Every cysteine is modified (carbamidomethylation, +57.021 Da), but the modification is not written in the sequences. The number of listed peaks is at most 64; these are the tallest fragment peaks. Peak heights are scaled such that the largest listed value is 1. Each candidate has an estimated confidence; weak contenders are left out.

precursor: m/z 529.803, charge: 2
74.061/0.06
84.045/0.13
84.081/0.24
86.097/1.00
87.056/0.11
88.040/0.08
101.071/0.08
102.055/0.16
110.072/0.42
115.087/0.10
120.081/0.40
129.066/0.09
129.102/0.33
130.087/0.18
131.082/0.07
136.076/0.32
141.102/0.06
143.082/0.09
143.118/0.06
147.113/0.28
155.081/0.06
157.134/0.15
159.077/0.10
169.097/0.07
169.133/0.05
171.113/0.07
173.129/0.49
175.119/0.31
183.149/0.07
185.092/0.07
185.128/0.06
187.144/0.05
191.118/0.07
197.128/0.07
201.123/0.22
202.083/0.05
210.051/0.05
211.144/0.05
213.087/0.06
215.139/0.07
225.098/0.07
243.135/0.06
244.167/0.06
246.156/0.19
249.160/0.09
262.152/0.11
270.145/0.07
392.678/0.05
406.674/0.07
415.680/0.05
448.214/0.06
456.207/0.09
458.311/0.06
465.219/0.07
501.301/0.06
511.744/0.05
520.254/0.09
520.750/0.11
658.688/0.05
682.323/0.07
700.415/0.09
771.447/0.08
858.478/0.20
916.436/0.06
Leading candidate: SLSANQALVR (secure)
PTMs: none
Formula: C44H79N15O15
Calculated monoisotopic mass: 1057.5880 Da
Explained intensity: 35%
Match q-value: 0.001
Protein match: EGF-like domain-containing protein (CELE_R09H10.5, Q21884)
Location: 695-704
Taxon: Caenorhabditis elegans
Neutral mass: 1057.591 Da
Termini: one end was not made by the enzyme
Stretches of unproven order: S1-L2, N5-Q6, A7-V9
Peak labels:
ion	m/z
immonium L/I	86.097
a2	173.129
y1	175.119
b2	201.123
y8	858.478
immonium Q-NH3	84.045
immonium N	87.056
y6	700.415
b5-NH3	456.207
y7	771.447
immonium Q	101.071
b3-H2O	270.145
y4	458.311

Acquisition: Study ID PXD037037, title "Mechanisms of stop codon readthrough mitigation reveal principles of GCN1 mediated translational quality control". Organisms in this study: Caenorhabditis elegans and Homo sapiens. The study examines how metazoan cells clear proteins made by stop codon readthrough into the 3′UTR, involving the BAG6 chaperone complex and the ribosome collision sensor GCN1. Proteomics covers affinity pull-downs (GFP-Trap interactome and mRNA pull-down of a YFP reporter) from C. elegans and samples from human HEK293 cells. The protease here was trypsin. Measured on Q Exactive HF (HCD).